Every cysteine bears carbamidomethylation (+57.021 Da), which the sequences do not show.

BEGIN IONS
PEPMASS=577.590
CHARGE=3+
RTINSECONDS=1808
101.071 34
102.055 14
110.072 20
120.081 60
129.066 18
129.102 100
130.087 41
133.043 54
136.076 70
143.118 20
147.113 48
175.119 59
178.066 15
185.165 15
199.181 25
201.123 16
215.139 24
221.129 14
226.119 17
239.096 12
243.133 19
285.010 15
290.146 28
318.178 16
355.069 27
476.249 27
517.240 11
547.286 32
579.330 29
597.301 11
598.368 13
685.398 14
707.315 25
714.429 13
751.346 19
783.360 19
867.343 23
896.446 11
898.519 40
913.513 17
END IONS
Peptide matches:
1. YGAAM(ox)ALGICCAGTGNK (fairly confident, 90%)
PTMs: oxidation on M5
Elemental formula: C70H115N21O24S3
Monoisotopic mass: 1729.7586 Da
Neutral mass: 1729.748 Da
Stretches of unproven order: Y1-G8, G13-T14, G15-N16
Interpreted peaks: 129.102: y1-H2O | 136.076: Y immonium | 133.043: C(cam) immonium | 147.113: y1 | 130.087: y1-NH3 | 547.286: y6 | 476.249: y5 | 707.315: y7 | 867.343: y8 | 751.346: b8 | 318.178: y3 | 517.240: b6-CH4SO

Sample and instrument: Sampled organism(s): Homo sapiens. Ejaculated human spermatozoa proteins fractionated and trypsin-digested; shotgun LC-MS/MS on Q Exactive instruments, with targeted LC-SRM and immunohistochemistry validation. The sample: material: ejaculated spermatozoa. Protein digestion was performed with trypsin. The data were collected using HCD fragmentation.